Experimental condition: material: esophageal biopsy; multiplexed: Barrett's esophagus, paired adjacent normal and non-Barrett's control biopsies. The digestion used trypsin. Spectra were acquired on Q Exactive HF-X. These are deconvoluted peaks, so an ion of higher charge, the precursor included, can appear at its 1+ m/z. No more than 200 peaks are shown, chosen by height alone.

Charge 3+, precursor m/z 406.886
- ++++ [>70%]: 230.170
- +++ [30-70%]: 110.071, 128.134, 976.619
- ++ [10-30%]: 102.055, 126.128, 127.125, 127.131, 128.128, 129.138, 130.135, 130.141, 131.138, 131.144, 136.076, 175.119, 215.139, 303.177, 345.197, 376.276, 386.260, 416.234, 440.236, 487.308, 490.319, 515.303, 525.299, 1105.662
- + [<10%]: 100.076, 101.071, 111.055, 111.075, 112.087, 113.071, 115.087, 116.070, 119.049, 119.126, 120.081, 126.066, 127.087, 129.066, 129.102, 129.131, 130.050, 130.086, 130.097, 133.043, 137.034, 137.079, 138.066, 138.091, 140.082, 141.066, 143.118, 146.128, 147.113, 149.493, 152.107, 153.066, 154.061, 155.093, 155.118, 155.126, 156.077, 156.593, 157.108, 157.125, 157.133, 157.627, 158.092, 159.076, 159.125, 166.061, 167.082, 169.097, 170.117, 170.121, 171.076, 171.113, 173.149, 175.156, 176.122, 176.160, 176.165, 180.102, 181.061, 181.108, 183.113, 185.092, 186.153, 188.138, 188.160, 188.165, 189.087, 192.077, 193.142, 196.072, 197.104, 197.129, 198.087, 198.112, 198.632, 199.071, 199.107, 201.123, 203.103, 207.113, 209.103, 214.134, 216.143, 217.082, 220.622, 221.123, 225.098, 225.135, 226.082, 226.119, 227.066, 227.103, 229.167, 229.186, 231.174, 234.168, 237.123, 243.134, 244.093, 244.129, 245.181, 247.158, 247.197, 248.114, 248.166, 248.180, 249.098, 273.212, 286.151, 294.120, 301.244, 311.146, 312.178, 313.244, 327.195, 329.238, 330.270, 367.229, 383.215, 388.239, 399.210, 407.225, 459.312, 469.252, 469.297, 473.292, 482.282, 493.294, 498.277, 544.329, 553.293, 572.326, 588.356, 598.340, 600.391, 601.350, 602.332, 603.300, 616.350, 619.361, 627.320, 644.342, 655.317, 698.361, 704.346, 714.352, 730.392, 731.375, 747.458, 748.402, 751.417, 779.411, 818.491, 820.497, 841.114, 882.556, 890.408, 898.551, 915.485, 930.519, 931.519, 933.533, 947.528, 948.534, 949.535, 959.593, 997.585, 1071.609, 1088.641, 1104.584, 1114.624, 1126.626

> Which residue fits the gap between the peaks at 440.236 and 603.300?
Subtraction gives 163.064, which matches the residue mass of tyrosine (Y) (163.063).

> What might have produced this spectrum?
(+229.16)-VGETYHQR - 0.99

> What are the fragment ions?
m/z 175.119: y1
m/z 303.177: y2
m/z 440.236: y3
m/z 220.622: y3(2+)
m/z 603.300: y4
m/z 704.346: y5
m/z 890.408: y7
m/z 329.238: b1
m/z 386.260: b2
m/z 515.303: b3
m/z 616.350: b4
m/z 779.411: b5
m/z 157.108: y1-18
m/z 158.092: y1-17
m/z 286.151: y2-17
m/z 598.340: b4-18
m/z 301.244: a1
m/z 487.308: a3
m/z 588.356: a4
m/z 751.417: a5
m/z 101.071: imm(Q)
m/z 102.055: imm(E)
m/z 110.071: imm(H)
m/z 112.087: imm(R-17)
m/z 136.076: imm(Y)
m/z 230.170: intact tag
m/z 126.128: reporter
m/z 127.125: reporter
m/z 127.131: reporter
m/z 128.128: reporter
m/z 128.134: reporter
m/z 129.131: reporter
m/z 129.138: reporter
m/z 130.135: reporter
m/z 130.141: reporter
m/z 131.138: reporter
m/z 131.144: reporter
m/z 111.075: imm(H) 13C
m/z 137.079: imm(Y) 13C
m/z 176.122: y1 13C
m/z 221.123: y3(2+) 13C
m/z 231.174: intact tag 13C

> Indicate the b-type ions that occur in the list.
b1, b2, b3, b4 and b5.